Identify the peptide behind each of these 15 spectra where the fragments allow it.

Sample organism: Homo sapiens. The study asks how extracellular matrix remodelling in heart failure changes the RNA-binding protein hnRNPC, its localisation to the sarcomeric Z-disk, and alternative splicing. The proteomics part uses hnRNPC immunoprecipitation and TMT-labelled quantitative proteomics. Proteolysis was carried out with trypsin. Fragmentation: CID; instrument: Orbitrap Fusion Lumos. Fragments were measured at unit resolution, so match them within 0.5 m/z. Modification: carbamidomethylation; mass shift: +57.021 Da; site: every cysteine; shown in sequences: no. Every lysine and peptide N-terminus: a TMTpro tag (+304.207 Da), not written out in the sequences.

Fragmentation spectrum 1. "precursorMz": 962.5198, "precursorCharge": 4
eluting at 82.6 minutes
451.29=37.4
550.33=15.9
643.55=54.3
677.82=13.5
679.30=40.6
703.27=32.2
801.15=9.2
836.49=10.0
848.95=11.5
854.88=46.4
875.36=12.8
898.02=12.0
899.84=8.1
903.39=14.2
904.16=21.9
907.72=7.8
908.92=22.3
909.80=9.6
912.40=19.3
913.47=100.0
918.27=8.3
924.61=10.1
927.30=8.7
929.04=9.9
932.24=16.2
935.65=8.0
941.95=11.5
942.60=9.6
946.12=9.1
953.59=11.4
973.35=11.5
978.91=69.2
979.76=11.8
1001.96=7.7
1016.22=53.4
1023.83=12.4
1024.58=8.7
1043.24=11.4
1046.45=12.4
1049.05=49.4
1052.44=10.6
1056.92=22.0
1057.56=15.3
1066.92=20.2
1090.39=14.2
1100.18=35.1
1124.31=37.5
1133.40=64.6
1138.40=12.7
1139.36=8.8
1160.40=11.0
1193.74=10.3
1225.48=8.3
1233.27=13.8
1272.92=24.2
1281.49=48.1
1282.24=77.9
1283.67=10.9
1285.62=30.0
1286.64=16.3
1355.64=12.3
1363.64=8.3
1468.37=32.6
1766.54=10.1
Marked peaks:
913.47  b6
978.91  y21(3+)
1016.22  y13(2+)
1049.05  y23(3+)
1281.49  y18(2+)
854.88  y18(3+)
679.30  y3
1124.31  y15(2+)
451.29  y1
703.27  b4
1285.62  b9
908.92  b14(2+)
1066.92  y14(2+)
1286.64  b9+i
550.33  y2
1233.27  y17(2+)
677.82  y13(3+)
1355.64  y19(2+)
1363.64  b19(2+)
Proposed peptides:
  AEPTPLPQFPFADTPDTYKSEAGVEVK, 99%
Molecular formula: C158[13C]21H275N33[15N]6O53 | Precursor mass error: -1.3 ppm

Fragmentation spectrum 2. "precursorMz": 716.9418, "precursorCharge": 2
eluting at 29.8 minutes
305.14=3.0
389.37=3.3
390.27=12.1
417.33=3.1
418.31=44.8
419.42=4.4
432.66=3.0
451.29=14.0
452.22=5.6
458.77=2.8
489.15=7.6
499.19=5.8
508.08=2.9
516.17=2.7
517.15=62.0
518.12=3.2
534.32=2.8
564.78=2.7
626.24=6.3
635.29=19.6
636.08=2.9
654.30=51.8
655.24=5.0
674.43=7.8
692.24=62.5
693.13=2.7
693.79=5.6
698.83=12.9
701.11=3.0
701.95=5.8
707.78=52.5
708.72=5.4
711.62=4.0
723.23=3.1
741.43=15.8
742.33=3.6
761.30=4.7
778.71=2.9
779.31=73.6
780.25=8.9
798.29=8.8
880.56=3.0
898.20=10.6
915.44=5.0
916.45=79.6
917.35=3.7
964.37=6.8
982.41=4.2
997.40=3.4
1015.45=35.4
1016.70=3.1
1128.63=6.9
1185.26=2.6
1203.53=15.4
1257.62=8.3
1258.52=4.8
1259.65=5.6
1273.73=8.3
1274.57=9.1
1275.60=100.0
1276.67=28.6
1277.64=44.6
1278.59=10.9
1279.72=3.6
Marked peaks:
916.45  y6
779.31  y5
692.24  y4
517.15  b2
707.78  p-H2O(2+)
654.30  b3
418.31  b1
1015.45  y7
635.29  y3
741.43  b4
451.29  y1
390.27  a1 or y5(2+)
780.25  y5+i
798.29  b5
674.43  y4-H2O
489.15  a2
964.37  b7-H2O
626.24  a3
452.22  y1+i
655.24  b3+i
761.30  y5-H2O
419.42  b1+i
982.41  b7
917.35  y6+i
742.33  b4+i
997.40  y7-H2O
518.12  b2+i
723.23  b4-H2O
458.77  y6(2+)
693.13  y4+i
Proposed peptides:
  LVHSGPSK, 99%
Molecular formula: C52[13C]14H111N13[15N]4O17 | Precursor mass error: -0.3 ppm

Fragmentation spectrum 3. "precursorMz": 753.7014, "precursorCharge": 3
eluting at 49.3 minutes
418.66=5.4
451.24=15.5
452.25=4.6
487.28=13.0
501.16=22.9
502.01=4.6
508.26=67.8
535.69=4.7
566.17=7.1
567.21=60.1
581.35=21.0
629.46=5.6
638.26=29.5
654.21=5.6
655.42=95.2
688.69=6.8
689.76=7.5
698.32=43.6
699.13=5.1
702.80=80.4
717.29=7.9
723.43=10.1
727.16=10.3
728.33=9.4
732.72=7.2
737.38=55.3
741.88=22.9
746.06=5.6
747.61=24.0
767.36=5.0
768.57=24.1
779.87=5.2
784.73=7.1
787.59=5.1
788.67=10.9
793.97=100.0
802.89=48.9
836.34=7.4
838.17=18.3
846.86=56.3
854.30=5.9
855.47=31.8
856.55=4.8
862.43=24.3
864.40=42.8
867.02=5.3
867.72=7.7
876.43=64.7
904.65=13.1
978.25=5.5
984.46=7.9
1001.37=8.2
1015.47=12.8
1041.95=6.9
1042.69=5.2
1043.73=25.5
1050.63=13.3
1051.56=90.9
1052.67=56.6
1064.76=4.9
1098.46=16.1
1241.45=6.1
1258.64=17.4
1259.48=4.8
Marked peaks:
793.97  b10-H2O(2+)
655.42  y3
702.80  b8(2+)
508.26  y2
876.43  b11(2+)
567.21  b2
846.86  y11(2+)
737.38  b9-H2O(2+)
802.89  b10(2+)
698.32  y9(2+)
864.40  b4
855.47  y5
638.26  b7(2+)
768.57  y4
501.16  b5(2+)
581.35  b6(2+)
1258.64  y8
1098.46  y7
451.24  y1
904.65  y12(2+) or b12(2+)
727.16  b3
1001.37  b5
984.46  y6
836.34  a4
856.55  y5+i
1259.48  y8+i
Proposed peptides:
  FDCHHCNESLFGK, 99%
Molecular formula: C86[13C]14H149N23[15N]4O28S2 | Precursor mass error: -1.5 ppm

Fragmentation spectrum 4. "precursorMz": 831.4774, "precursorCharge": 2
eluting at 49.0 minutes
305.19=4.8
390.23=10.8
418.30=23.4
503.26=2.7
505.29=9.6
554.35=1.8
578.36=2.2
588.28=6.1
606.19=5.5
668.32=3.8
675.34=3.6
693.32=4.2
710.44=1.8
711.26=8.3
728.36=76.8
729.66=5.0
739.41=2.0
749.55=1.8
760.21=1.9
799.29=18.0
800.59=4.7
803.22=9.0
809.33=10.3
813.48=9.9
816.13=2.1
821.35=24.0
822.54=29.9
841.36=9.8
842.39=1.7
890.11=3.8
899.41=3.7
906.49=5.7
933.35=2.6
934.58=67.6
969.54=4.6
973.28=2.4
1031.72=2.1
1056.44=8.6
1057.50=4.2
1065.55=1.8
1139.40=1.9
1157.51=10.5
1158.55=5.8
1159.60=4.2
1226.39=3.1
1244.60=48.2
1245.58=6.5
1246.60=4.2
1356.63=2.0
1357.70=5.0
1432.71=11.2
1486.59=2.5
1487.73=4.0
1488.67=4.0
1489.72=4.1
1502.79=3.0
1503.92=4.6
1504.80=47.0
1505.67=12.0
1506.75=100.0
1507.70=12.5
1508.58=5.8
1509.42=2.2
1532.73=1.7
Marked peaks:
728.36  y6
934.58  b6
1244.60  y11
822.54  p-H2O(2+)
821.35  b5
418.30  b1
390.23  a1
1157.51  y10
841.36  y7
505.29  b2
803.22  b5-H2O
1056.44  y9
711.26  y6-NH3
1245.58  y11+i
588.28  b3-H2O
1158.55  y10+i
906.49  a6
606.19  b3
1357.70  b10-NH3
969.54  y8
693.32  b4
1057.50  y9+i
1487.73  b11
1488.67  b11+i
675.34  b4-H2O
503.26  y4
578.36  a3
1031.72  b7
1356.63  b10-H2O
710.44  y6-H2O
842.39  y7+i
Proposed peptides:
  LSTSQIPQSQIR, 99%
Molecular formula: C65[13C]7H125N19[15N]2O23 | Precursor mass error: -1.8 ppm

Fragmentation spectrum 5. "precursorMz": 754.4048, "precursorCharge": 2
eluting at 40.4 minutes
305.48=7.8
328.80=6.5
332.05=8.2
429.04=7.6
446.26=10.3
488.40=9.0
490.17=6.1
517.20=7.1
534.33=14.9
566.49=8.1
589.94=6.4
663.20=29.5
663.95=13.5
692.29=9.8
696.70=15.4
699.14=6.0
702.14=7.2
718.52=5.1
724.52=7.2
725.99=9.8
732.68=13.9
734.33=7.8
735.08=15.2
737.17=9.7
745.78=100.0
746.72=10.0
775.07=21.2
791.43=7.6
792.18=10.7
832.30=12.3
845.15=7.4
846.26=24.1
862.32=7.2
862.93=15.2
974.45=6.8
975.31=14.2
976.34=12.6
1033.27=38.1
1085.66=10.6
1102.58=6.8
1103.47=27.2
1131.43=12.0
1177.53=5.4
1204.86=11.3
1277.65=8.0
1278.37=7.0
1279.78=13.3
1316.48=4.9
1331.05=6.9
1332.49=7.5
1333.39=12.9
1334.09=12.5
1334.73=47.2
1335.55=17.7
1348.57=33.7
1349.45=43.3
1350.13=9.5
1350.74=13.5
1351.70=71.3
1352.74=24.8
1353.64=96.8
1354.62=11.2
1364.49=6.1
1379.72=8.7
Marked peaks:
663.20  b3
534.33  b2
975.31  b7
1333.39  b11
1131.43  b9
734.33  b4
791.43  b5
862.32  b6
517.20  b2-NH3
974.45  y10
1102.58  y11
1316.48  b11-NH3
Proposed peptides:
  TQEAGALGVSDR, 99%
Molecular formula: C56[13C]7H107N17[15N]2O23 | Precursor mass error: -0.8 ppm

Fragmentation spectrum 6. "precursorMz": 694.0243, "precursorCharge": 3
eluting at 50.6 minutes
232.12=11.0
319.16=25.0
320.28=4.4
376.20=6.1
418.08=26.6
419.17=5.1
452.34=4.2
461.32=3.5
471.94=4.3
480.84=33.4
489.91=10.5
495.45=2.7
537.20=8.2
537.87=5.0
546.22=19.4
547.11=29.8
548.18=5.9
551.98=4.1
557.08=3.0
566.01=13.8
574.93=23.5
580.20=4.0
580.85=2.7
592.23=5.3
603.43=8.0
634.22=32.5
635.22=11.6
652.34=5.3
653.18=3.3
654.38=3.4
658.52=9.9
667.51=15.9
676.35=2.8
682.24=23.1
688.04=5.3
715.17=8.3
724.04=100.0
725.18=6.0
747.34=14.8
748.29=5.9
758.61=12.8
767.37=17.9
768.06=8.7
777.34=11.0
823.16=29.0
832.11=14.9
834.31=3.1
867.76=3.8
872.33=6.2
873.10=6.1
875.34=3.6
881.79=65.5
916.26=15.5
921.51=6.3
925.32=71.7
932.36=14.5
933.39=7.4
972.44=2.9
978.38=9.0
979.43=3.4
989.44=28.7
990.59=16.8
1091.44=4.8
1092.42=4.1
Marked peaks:
724.04  b13(2+)
925.32  b17(2+)
881.79  b16(2+)
634.22  y6
547.11  y5
989.44  y10
418.08  y4
319.16  y3
574.93  b10(2+)
546.22  b9(2+)
767.37  b14(2+)
990.59  y10+i
667.51  b12(2+)
832.11  b15(2+)
747.34  y7
932.36  y9
566.01  b10-H2O(2+)
758.61  b14-H2O(2+)
635.22  y6+i
777.34  b5
232.12  y2
489.91  b8(2+)
658.52  b12-H2O(2+)
978.38  b8
537.20  b9-H2O(2+)
603.43  b11(2+)
933.39  y9+i
921.51  b7
376.20  b1
748.29  y7+i
548.18  y5+i
652.34  y14(2+)
592.23  b3
419.17  y4+i
1091.44  b9
1092.42  b9+i
551.98  y11(2+)
580.20  y12(2+)
875.34  y8
979.43  b8+i
834.31  b6
972.44  y10-NH3
Proposed peptides:
  ASEGQGSGLGGQLSEVSGR, 99%
Molecular formula: C78[13C]7H143N25[15N]2O33 | Precursor mass error: -0.3 ppm

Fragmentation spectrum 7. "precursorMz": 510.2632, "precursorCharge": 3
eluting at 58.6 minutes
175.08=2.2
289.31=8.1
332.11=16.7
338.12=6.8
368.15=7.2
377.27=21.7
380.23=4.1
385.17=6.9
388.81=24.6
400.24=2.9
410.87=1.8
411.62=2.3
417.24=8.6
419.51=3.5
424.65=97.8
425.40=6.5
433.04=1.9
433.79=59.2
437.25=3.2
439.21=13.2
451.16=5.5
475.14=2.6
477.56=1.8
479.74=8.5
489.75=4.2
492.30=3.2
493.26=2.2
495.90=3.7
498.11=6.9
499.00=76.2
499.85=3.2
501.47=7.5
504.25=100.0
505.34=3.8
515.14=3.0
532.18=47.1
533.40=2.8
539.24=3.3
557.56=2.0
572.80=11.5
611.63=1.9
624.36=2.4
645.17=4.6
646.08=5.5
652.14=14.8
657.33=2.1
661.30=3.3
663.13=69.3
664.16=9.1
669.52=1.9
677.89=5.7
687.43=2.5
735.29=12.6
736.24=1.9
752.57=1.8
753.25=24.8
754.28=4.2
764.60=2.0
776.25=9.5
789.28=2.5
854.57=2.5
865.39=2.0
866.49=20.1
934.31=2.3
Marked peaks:
504.25  p-H2O(3+)
424.65  b5-H2O(2+)
499.00  b6(2+)
663.13  y5
433.79  b5(2+)
532.18  y4
753.25  b4
388.81  y6(2+)
377.27  b4(2+)
866.49  b5
332.11  y5(2+)
652.14  b3
439.21  y7(2+)
735.29  b4-H2O
776.25  y6
664.16  y5+i
417.24  y3
289.31  y2
677.89  b9(2+)
754.28  b4+i
515.14  y4-NH3
175.08  y1
736.24  b4-H2O+i
Proposed peptides:
  EAFTIMDQNR, 98%
Molecular formula: C59[13C]7H106N16[15N]2O21S | Precursor mass error: +0.1 ppm

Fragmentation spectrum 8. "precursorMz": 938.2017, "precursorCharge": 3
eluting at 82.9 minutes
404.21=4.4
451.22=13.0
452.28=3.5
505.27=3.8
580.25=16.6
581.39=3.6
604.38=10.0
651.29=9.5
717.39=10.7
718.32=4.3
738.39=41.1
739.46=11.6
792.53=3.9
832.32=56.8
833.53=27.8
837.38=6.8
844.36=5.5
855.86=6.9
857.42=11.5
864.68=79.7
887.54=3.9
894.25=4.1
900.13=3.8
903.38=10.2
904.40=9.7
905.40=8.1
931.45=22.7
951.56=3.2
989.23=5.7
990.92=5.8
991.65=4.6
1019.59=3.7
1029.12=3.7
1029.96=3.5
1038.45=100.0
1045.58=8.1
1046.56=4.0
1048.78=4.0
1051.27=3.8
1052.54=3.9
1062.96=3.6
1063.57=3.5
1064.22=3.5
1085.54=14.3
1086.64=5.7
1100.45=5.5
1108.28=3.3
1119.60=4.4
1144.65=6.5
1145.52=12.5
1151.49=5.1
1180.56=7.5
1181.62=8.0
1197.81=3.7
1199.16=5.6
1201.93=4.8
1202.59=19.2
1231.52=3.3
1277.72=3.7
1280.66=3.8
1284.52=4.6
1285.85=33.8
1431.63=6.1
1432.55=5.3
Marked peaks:
1038.45  y7
864.68  y14(2+)
832.32  b5
738.39  y4
931.45  b6 or b16(2+)
580.25  y2
1085.54  b8
451.22  y1
1145.52  y20-H2O(2+)
739.46  y4+i
717.39  b4
604.38  b3
651.29  y3
1181.62  b21(2+)
837.38  y5
990.92  y17(2+)
1086.64  b8+i
1151.49  y8
404.21  b1
718.32  b4+i
1280.66  y9
505.27  b2
1029.12  b18-H2O(2+)
581.39  y2+i
452.28  y1+i
951.56  y6
Proposed peptides:
  VTVLDVPGPPGPVEISNVSAEK, 99%
Molecular formula: C114[13C]14H212N26[15N]4O39 | Precursor mass error: -1.6 ppm

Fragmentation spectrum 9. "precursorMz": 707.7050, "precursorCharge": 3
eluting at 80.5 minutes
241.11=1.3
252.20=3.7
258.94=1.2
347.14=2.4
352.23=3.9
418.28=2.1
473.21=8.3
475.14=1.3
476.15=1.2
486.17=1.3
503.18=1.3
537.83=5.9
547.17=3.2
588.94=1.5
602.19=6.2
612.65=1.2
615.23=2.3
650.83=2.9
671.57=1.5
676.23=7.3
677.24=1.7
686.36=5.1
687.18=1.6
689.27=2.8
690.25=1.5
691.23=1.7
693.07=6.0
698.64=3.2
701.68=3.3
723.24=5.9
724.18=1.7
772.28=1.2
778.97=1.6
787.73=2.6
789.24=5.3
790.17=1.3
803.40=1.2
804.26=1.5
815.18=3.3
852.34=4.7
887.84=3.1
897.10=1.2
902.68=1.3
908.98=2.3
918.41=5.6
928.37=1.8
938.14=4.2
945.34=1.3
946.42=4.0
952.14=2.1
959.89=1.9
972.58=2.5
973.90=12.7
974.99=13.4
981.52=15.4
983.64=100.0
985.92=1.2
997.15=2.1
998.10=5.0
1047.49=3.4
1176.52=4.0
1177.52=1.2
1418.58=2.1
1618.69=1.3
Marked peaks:
973.90  b14(2+)
473.21  y8(2+)
676.23  b3
602.19  y10(2+)
537.83  y9(2+)
723.24  y12(2+)
918.41  b5
789.24  b4
852.34  y14(2+)
1176.52  b7
352.23  y6(2+)
252.20  y4(2+)
1047.49  b6
547.17  b2
887.84  b12(2+)
787.73  y13(2+)
347.14  y3
615.23  y5-NH3
1418.58  b9
418.28  b1
677.24  b3+i
1618.69  b11
790.17  b4+i
1177.52  b7+i
Proposed peptides:
  IEELEEELEAERTAR, 50%
  IEELEEEIEAERATR, 50%
More than one sequence is compatible with the scan.

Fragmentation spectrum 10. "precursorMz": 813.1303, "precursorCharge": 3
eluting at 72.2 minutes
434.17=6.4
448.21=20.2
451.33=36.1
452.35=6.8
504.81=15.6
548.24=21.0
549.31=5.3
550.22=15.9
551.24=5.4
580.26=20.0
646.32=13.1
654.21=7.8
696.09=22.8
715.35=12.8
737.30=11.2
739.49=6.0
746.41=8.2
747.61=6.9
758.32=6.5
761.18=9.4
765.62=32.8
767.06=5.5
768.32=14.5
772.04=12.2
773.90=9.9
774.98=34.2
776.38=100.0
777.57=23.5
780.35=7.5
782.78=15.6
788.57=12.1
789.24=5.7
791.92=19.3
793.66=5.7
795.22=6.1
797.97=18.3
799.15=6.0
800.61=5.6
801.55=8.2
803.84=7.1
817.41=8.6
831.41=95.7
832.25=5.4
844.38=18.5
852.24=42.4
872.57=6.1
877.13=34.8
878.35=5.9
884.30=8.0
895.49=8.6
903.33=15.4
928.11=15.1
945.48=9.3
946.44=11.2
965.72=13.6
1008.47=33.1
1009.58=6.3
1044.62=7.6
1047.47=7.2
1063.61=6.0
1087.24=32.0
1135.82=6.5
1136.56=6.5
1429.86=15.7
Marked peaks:
776.38  y4
831.41  b14(2+)
451.33  y1
774.98  b13(2+)
1008.47  b7
777.57  y4+i
696.09  b11(2+)
548.24  y2
448.21  b6(2+)
1429.86  y11
504.81  b7(2+)
646.32  b10(2+)
715.35  y11(2+)
772.04  y12(2+)
946.44  y6
737.30  b12-H2O(2+)
945.48  b16(2+)
895.49  b6
746.41  b12(2+)
1047.47  y7
452.35  y1+i
758.32  b5
434.17  y1-NH3
1009.58  b7+i
872.57  y5-NH3
549.31  y2+i
Proposed peptides:
  AGEPVHIPADVTGLPMPK, 99%
Molecular formula: C98[13C]14H183N23[15N]4O30S | Precursor mass error: -0.2 ppm

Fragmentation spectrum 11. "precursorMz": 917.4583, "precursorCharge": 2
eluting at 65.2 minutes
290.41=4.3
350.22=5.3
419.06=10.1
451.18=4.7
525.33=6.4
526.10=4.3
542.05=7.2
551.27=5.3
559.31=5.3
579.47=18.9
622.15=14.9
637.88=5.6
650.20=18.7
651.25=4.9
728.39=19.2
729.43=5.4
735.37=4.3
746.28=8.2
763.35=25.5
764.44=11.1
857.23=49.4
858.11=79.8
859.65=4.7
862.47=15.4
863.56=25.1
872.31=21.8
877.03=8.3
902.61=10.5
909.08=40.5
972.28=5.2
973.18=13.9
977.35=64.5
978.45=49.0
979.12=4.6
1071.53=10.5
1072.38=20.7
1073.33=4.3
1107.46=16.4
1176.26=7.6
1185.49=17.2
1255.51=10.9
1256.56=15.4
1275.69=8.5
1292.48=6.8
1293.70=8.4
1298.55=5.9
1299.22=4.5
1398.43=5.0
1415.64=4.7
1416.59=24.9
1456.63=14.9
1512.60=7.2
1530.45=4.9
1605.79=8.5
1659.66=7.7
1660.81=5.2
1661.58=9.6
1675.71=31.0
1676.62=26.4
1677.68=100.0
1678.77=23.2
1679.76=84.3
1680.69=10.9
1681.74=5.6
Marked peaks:
977.35  b6
857.23  y7
978.45  b6+i
763.35  b4
728.39  y6
579.47  b2
650.20  b3
862.47  b5
622.15  a3
764.44  b4+i
1255.51  y11
1071.53  y9
419.06  b1
1275.69  b9-NH3
746.28  b4-NH3
1659.66  b12
1512.60  b11
542.05  y4
1292.48  b9
525.33  y4-NH3
729.43  y6+i
551.27  a2
1660.81  b12+i
972.28  y8
1398.43  y12-NH3
651.25  b3+i
1415.64  y12
735.37  a4
Proposed peptides:
  NCAIVDESVYGFR, 99%
Molecular formula: C74[13C]7H125N19[15N]2O25S | Precursor mass error: -1.7 ppm

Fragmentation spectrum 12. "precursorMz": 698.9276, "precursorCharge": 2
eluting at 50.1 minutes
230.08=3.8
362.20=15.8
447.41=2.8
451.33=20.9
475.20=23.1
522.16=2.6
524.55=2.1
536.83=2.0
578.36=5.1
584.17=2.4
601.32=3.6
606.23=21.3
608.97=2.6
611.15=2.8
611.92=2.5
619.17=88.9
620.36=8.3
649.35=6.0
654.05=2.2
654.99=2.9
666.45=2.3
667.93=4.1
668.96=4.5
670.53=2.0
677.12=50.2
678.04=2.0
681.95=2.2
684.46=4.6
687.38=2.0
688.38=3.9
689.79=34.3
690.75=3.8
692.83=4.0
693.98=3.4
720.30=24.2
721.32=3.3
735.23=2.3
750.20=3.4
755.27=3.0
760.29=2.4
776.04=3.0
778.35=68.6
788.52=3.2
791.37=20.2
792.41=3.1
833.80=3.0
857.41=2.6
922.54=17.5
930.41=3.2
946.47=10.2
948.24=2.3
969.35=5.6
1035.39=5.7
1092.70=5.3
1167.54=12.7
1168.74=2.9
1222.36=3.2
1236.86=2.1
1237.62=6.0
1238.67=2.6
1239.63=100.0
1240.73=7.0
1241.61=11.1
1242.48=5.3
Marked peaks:
619.17  y3
778.35  b5
677.12  b4
689.79  p-H2O(2+)
720.30  y4
475.20  b2
606.23  b3
451.33  y1
791.37  y5
922.54  y6
362.20  b1
946.47  b7
620.36  y3+i
1035.39  y7
578.36  a3
601.32  y3-H2O
721.32  y4+i
792.41  y5+i
522.16  y2
857.41  b6-H2O
760.29  b5-H2O
678.04  b4+i
Proposed peptides:
  GLMATPAK, 99%
Molecular formula: C50[13C]14H111N11[15N]4O16S | Precursor mass error: +0.1 ppm

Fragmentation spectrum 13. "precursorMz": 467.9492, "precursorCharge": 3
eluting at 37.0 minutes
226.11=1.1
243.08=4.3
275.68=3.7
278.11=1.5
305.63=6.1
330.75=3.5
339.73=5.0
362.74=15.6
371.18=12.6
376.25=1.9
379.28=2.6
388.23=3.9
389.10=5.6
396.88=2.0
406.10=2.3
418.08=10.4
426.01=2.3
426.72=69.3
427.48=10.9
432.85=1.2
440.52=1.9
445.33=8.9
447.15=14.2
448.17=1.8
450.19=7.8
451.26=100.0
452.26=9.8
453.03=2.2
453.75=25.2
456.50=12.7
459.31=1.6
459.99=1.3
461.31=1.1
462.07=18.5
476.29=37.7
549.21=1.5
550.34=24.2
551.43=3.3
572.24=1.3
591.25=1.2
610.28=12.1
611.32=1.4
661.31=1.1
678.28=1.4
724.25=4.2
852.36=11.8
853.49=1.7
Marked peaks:
451.26  y1
426.72  b5(2+)
476.29  b6(2+)
550.34  y2
462.07  p-H2O(3+)
362.74  b4(2+)
447.15  b2
610.28  b3
852.36  b5
452.26  y1+i
305.63  b3(2+)
339.73  y3(2+)
724.25  b4
275.68  y2(2+)
551.43  y2+i
448.17  b2+i
853.49  b5+i
611.32  b3+i
Proposed peptides:
  AAYNQVK, 99%
Molecular formula: C51[13C]14H106N12[15N]4O17 | Precursor mass error: -1.1 ppm

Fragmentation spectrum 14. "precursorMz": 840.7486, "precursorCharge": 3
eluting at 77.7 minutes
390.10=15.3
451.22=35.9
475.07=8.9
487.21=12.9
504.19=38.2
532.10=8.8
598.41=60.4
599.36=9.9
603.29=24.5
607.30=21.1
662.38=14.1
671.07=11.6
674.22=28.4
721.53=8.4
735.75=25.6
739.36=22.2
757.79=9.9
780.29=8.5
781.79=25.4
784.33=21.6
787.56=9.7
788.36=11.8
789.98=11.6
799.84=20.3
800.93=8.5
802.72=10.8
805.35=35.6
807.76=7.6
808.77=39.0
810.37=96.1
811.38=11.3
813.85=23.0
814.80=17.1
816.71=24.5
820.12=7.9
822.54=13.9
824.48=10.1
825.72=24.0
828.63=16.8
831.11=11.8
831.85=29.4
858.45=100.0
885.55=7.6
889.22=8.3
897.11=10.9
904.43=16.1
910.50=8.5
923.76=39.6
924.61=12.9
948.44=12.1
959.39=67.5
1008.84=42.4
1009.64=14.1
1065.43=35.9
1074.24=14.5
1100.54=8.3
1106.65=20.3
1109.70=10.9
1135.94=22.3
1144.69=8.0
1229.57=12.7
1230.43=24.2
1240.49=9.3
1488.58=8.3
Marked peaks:
858.45  b12(2+)
959.39  b14(2+)
1008.84  b15(2+)
923.76  b13(2+)
808.77  b11(2+)
504.19  y5
805.35  y8
674.22  y7
603.29  y6
799.84  b11-H2O(2+)
904.43  y9
390.10  y4
487.21  y5-NH3
948.44  b6
788.36  y8-NH3
1109.70  b17(2+)
1240.49  b8
532.10  b2
1488.58  b10
1100.54  b17-H2O(2+)
Proposed peptides:
  NLTEGEEYTFQVMAVNSAGR, 90%
Molecular formula: C102[13C]7H171N27[15N]2O37S | Precursor mass error: -1.9 ppm

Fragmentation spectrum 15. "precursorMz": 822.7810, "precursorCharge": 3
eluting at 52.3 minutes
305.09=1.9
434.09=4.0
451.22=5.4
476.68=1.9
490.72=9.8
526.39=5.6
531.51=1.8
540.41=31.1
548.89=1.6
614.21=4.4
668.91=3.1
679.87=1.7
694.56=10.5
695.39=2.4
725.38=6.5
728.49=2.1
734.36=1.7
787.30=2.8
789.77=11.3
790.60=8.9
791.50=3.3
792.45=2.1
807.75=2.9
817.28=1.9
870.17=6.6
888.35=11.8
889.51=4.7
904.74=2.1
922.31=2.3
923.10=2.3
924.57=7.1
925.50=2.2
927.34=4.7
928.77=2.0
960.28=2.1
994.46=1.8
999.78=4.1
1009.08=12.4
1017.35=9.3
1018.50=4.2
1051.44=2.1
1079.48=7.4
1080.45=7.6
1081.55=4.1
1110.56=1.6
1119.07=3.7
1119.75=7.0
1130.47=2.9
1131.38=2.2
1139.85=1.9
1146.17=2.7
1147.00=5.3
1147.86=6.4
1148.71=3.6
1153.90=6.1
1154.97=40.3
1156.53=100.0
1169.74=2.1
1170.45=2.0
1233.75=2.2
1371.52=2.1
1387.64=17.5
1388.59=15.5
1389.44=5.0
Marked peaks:
540.41  b4(2+)
1387.64  y8
1388.59  y8+i
888.35  y4
789.77  b8(2+)
694.56  y8(2+)
490.72  b3(2+)
1017.35  y5
1079.48  b4
725.38  b7(2+)
451.22  y1
889.51  y4+i
614.21  y2
1018.50  y5+i
434.09  b1
668.91  b6(2+)
1130.47  y6
1131.38  y6+i
728.49  y3
Proposed peptides:
  ENKVPCLECNYK, 99%
Molecular formula: C89[13C]21H179N21[15N]6O31S2 | Precursor mass error: -0.7 ppm